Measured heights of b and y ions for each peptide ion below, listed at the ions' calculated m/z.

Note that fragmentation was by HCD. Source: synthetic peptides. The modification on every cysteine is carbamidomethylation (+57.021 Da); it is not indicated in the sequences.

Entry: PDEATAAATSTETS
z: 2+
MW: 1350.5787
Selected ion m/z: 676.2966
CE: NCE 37
           peak_mz  RelativeIntensity                Ion
========================================================
           106.050                260                 y1
           207.098                999                 y2
           213.087                999                 b2
           342.130                899                 b3
           413.167                819                 b4
           514.214                270                 b5
           585.251                370                 b6
           656.289                629                 b7
           727.326                310                 b8
$$$$

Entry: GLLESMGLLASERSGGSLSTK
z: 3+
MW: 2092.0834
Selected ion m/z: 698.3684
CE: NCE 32
           peak_mz  RelativeIntensity                Ion
========================================================
           147.113                190                 y1
           171.113                340                 b2
           248.160                180                 y2
           284.197                270                 b3
           335.193                170                 y3
           413.239                 50                 b4
           446.746                 20               y9++
           500.271                 20                 b5
           511.267                 30              y10++
           554.783                120              y11++
           590.302                180              y12++
           592.330                 20                 y6
           631.312                 30                 b6
           646.844                280              y13++
           649.352                 40                 y7
           703.386                110              y14++
           731.897                759              y15++
           736.384                 50                 y8
           797.417                390              y16++
           823.414                 30              b17++
           840.933                999              y17++
           892.485                 30                 y9
           905.454                639              y18++
           961.996                230              y19++
          1021.527                 30                y10
          1108.559                120                y11
          1179.596                150                y12
          1292.680                120                y13
          1462.786                 30                y15
          1593.827                 20                y16
$$$$

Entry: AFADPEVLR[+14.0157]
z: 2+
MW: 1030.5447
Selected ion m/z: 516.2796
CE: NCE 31
           peak_mz  RelativeIntensity                Ion
========================================================
           189.135                 50                 y1
           219.113                480                 b2
           290.150                 90                 b3
           302.219                 20                 y2
           314.195                220               y5++
           371.708                 20               y6++
           401.287                 50                 y3
           405.177                 50                 b4
           530.330                 40                 y4
           627.382                999                 y5
           742.409                200                 y6
           813.446                410                 y7
$$$$